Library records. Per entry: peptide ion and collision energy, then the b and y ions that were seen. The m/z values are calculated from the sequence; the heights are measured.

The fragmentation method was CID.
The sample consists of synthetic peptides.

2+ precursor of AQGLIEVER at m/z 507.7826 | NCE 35
    (175.119,2) [y(1)]
    (200.103,23) [b(2)]
    (257.124,11) [b(3)]
    (266.640,1) [y(4)^2]
    (304.162,6) [y(2)]
    (323.182,1) [y(5)^2]
    (370.208,20) [b(4)]
    (379.724,1) [y(6)^2]
    (403.230,9) [y(3)]
    (408.235,1) [y(7)^2]
    (472.264,7) [y(8)^2]
    (483.293,14) [b(5)]
    (532.273,33) [y(4)]
    (612.335,4) [b(6)]
    (645.357,61) [y(5)]
    (711.404,3) [b(7)]
    (758.441,9) [y(6)]
    (815.462,100) [y(7)]
    (840.446,3) [b(8)]
    (943.521,1) [y(8)]

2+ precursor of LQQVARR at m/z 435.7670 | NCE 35
    (175.119,93) [y(1)]
    (242.150,79) [b(2)]
    (251.166,14) [y(4)^2]
    (315.196,49) [y(5)^2]
    (331.220,19) [y(2)]
    (370.208,76) [b(3)]
    (379.225,96) [y(6)^2]
    (402.257,38) [y(3)]
    (469.277,13) [b(4)]
    (501.326,42) [y(4)]
    (540.314,7) [b(5)]
    (629.384,75) [y(5)]
    (696.415,100) [b(6)]
    (757.443,5) [y(6)]

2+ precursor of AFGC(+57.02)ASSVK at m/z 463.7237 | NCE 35
    (147.113,1) [y(1)]
    (219.113,23) [b(2)]
    (246.145,1) [y(5)^2]
    (246.181,1) [y(2)]
    (276.134,3) [b(3)]
    (326.160,1) [y(6)^2]
    (333.213,3) [y(3)]
    (354.671,3) [y(7)^2]
    (420.245,5) [y(4)]
    (428.205,12) [y(8)^2]
    (436.165,3) [b(4)]
    (491.282,7) [y(5)]
    (507.202,3) [b(5)]
    (594.234,1) [b(6)]
    (651.313,5) [y(6)]
    (681.266,1) [b(7)]
    (708.334,100) [y(7)]
    (780.334,2) [b(8)]
    (855.403,1) [y(8)]

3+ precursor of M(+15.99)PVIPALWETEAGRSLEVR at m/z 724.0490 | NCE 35
    (245.095,2) [b(2)]
    (274.187,3) [y(2)]
    (302.177,1) [y(5)^2]
    (344.164,5) [b(3)]
    (380.227,1) [y(6)^2]
    (403.230,1) [y(3)]
    (444.257,1) [y(8)^2]
    (457.248,5) [b(4)]
    (508.778,1) [y(9)^2]
    (516.314,1) [y(4)]
    (554.301,1) [b(5)]
    (559.302,3) [y(10)^2]
    (603.346,2) [y(5)]
    (623.823,9) [y(11)^2]
    (625.338,1) [b(6)]
    (716.863,1) [y(12)^2]
    (738.422,1) [b(7)]
    (759.447,1) [y(6)]
    (773.405,2) [y(13)^2]
    (784.401,2) [b(14)^2]
    (808.923,3) [y(14)^2]
    (816.469,1) [y(7)]
    (857.450,100) [y(15)^2]
    (884.459,1) [b(16)^2]
    (887.506,1) [y(8)]
    (913.992,19) [y(16)^2]
    (924.501,2) [b(8)]
    (948.980,7) [b(17)^2]
    (963.526,21) [y(17)^2]
    (998.514,1) [b(18)^2]
    (1012.052,13) [y(18)^2]
    (1016.548,1) [y(9)]
    (1053.544,1) [b(9)]
    (1117.596,1) [y(10)]
    (1283.634,1) [b(11)]
    (1354.671,1) [b(12)]
    (1432.718,1) [y(12)]
    (1654.826,1) [b(15)]

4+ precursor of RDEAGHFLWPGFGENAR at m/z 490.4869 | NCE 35
    (175.119,2) [y(1)]
    (180.603,1) [y(3)^2]
    (201.093,1) [b(3)^2]
    (245.124,1) [y(4)^2]
    (246.156,2) [y(2)]
    (272.135,1) [b(2)]
    (273.635,11) [y(5)^2]
    (333.651,2) [b(6)^2]
    (347.169,29) [y(6)^2]
    (360.199,15) [y(3)]
    (371.514,2) [b(9)^3]
    (375.680,2) [y(7)^2]
    (401.178,2) [b(3)]
    (403.865,7) [b(10)^3]
    (407.186,3) [b(7)^2]
    (422.872,19) [b(11)^3]
    (424.206,10) [y(8)^2]
    (463.728,6) [b(8)^2]
    (471.895,65) [b(12)^3]
    (472.215,65) [b(4)]
    (517.246,1) [y(9)^2]
    (520.257,1) [y(14)^3]
    (529.237,3) [b(5)]
    (546.263,48) [y(5)]
    (556.767,25) [b(9)^2]
    (563.271,3) [y(15)^3]
    (571.930,5) [b(15)^3]
    (595.609,3) [b(16)^3]
    (601.613,1) [y(16)^3]
    (605.294,3) [b(10)^2]
    (633.804,100) [b(11)^2]
    (666.295,1) [b(6)]
    (693.331,13) [y(6)]
    (707.339,29) [b(12)^2]
    (715.852,1) [y(12)^2]
    (735.849,4) [b(13)^2]
    (744.363,1) [y(13)^2]
    (750.353,3) [y(7)]
    (800.371,1) [b(14)^2]
    (813.364,1) [b(7)]
    (844.402,1) [y(15)^2]
    (847.406,1) [y(8)]
    (926.448,1) [b(8)]
    (1033.485,1) [y(9)]
    (1112.527,1) [b(9)]

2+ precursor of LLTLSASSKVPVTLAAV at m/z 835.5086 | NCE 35
    (260.160,1) [y(3)]
    (328.223,1) [b(3)]
    (373.245,3) [y(4)]
    (441.307,1) [b(4)]
    (449.292,1) [y(9)^2]
    (451.271,1) [b(9)^2]
    (474.292,6) [y(5)]
    (528.339,1) [b(5)]
    (536.324,1) [y(11)^2]
    (549.332,1) [b(11)^2]
    (573.361,1) [y(6)]
    (598.866,1) [b(12)^2]
    (599.376,4) [b(6)]
    (615.359,1) [y(13)^2]
    (649.390,6) [b(13)^2]
    (670.413,67) [y(7)]
    (686.408,4) [b(7)]
    (705.932,12) [b(14)^2]
    (722.424,3) [y(15)^2]
    (741.451,85) [b(15)^2]
    (769.482,20) [y(8)]
    (773.440,4) [b(8)]
    (776.969,100) [b(16)^2]
    (778.967,4) [y(16)^2]
    (897.577,4) [y(9)]
    (901.535,15) [b(9)]
    (984.609,4) [y(10)]
    (1000.604,84) [b(10)]
    (1071.641,10) [y(11)]
    (1097.656,1) [b(11)]
    (1142.678,6) [y(12)]
    (1196.725,18) [b(12)]
    (1229.710,2) [y(13)]
    (1297.773,6) [b(13)]
    (1342.794,1) [y(14)]
    (1410.857,4) [b(14)]
    (1443.842,1) [y(15)]
    (1481.894,1) [b(15)]
    (1552.931,1) [b(16)]
    (1556.926,1) [y(16)]

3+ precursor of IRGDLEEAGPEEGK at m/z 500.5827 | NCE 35
    (147.113,1) [y(1)]
    (167.092,1) [y(3)^2]
    (204.134,5) [y(2)]
    (221.624,1) [b(4)^2]
    (231.613,1) [y(4)^2]
    (270.192,1) [b(2)]
    (278.166,1) [b(5)^2]
    (280.140,14) [y(5)^2]
    (308.650,15) [y(6)^2]
    (327.214,1) [b(3)]
    (333.177,5) [y(3)]
    (342.687,13) [b(6)^2]
    (344.169,18) [y(7)^2]
    (407.209,36) [b(7)^2]
    (408.690,12) [y(8)^2]
    (442.727,100) [b(8)^2]
    (462.219,12) [y(4)]
    (471.238,82) [b(9)^2]
    (473.212,3) [y(9)^2]
    (555.325,6) [b(5)]
    (559.272,57) [y(5)]
    (584.286,5) [b(11)^2]
    (587.267,1) [y(11)^2]
    (616.294,86) [y(6)]
    (648.807,10) [b(12)^2]
    (677.318,4) [b(13)^2]
    (684.367,16) [b(6)]
    (687.331,28) [y(7)]
    (693.828,1) [y(13)^2]
    (813.410,13) [b(7)]
    (816.373,9) [y(8)]
    (884.447,5) [b(8)]
    (941.469,4) [b(9)]
    (945.416,1) [y(9)]
    (1038.521,1) [b(10)]

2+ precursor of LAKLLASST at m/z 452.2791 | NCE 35
    (185.128,15) [b(2)]
    (207.098,14) [y(2)]
    (270.199,1) [b(5)^2]
    (294.130,12) [y(3)]
    (305.718,1) [b(6)^2]
    (313.223,6) [b(3)]
    (349.234,1) [b(7)^2]
    (360.219,1) [y(7)^2]
    (365.167,46) [y(4)]
    (392.750,14) [b(8)^2]
    (395.737,3) [y(8)^2]
    (426.307,11) [b(4)]
    (478.251,9) [y(5)]
    (539.392,100) [b(5)]
    (591.335,17) [y(6)]
    (610.429,45) [b(6)]
    (697.461,30) [b(7)]
    (719.430,54) [y(7)]
    (784.493,26) [b(8)]
    (790.467,7) [y(8)]

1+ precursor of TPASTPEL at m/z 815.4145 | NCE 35
    (261.145,1) [y(2)]
    (270.145,15) [b(3)]
    (357.177,7) [b(4)]
    (358.197,78) [y(3)]
    (458.225,100) [b(5)]
    (459.245,28) [y(4)]
    (546.277,8) [y(5)]
    (555.277,2) [b(6)]
    (617.314,3) [y(6)]
    (684.320,35) [b(7)]
    (714.367,9) [y(7)]

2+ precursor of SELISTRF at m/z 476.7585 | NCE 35
    (166.086,24) [y(1)]
    (217.082,40) [b(2)]
    (255.637,1) [y(4)^2]
    (312.179,4) [y(5)^2]
    (322.187,4) [y(2)]
    (330.166,48) [b(3)]
    (368.721,12) [y(6)^2]
    (394.219,29) [b(7)^2]
    (423.235,13) [y(3)]
    (433.243,2) [y(7)^2]
    (443.250,53) [b(4)]
    (510.267,100) [y(4)]
    (530.282,7) [b(5)]
    (623.351,53) [y(5)]
    (631.330,2) [b(6)]
    (736.435,55) [y(6)]
    (787.431,55) [b(7)]
    (865.478,1) [y(7)]